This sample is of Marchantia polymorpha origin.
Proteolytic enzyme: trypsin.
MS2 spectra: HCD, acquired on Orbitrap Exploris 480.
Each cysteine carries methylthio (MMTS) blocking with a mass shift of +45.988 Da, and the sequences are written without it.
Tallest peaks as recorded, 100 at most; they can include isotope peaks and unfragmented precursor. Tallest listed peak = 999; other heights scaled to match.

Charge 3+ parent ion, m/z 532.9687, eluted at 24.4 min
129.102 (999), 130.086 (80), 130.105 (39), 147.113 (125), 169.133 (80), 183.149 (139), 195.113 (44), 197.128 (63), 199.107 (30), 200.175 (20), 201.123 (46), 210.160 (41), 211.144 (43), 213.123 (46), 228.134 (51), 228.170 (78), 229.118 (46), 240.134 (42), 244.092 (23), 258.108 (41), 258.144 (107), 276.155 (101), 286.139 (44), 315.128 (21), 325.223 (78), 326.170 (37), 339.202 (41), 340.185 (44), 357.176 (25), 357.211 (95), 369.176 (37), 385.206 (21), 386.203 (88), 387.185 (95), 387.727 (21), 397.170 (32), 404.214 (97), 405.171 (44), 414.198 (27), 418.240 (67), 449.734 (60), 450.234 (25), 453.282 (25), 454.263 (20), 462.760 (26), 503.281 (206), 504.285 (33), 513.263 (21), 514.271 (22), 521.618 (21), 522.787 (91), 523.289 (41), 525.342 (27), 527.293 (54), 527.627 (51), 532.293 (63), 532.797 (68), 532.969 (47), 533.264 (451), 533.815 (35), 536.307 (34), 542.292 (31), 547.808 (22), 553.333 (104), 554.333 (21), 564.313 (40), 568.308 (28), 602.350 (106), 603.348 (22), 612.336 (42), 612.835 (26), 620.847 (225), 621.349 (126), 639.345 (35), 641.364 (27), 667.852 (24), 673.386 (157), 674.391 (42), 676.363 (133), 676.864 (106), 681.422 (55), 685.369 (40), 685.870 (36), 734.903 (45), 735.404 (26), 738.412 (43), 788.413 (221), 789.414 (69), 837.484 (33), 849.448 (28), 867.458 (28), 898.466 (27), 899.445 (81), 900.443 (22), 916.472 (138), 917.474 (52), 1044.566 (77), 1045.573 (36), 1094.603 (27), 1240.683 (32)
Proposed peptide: KVEPVKQDAVVQEK [almost certain, 99%]
Modified residues: none
Molecular formula: C70H121N19O23
Error: -2.5 ppm
Bond coverage: 13 of 13
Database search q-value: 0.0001
Protein's organism: Marchantia polymorpha
Observed mass: 1595.884 Da
Order taken from the database: none
Marked peaks:
129.102	y1-18
130.086	y1-17
130.105	y1-18 13C
147.113	y1
169.133	int. PV-28
197.128	int. PV
200.175	a2
201.123	int. VE-28
210.160	b2-18
211.144	b2-17
228.134	int. VQ
228.170	b2
229.118	int. VE
244.092	int. QD
258.108	int. QE
258.144	y2-18
276.155	y2
286.139	int. DAV
315.128	int. QDA
325.223	int. PVK
326.170	int. VEP
339.202	b3-18
340.185	b3-17
357.176	int. VQE
357.211	b3
385.206	int. DAVV
386.203	y3-18
387.185	y3-17
404.214	y3
414.198	int. QDAV
449.734	y8-18(2+)
450.234	y8-18(2+) 13C
453.282	int. PVKQ
454.263	b4
462.760	b8(2+)
503.281	y4
504.285	y4 13C
514.271	y9-17(2+)
522.787	y9(2+)
523.289	y9(2+) 13C
525.342	a5
527.293	precursor-17(3+)
527.627	precursor-17(3+) 13C
532.969	precursor(3+)
536.307	b5-17
547.808	b10(2+)
553.333	b5
554.333	b5 13C
568.308	int. PVKQD
602.350	y5
603.348	y5 13C
612.336	y11-17(2+)
612.835	y11-17(2+) 13C
620.847	y11(2+)
621.349	y11(2+) 13C
639.345	int. PVKQDA
673.386	y6
674.391	y6 13C
676.363	y12-18(2+)
676.864	y12-18(2+) 13C
681.422	b6
685.369	y12(2+)
685.870	y12(2+) 13C
734.903	y13(2+)
735.404	y13(2+) 13C
788.413	y7
789.414	y7 13C
898.466	y8-18
899.445	y8-17
900.443	y8-17 13C
916.472	y8
917.474	y8 13C
1044.566	y9
1045.573	y9 13C
1240.683	y11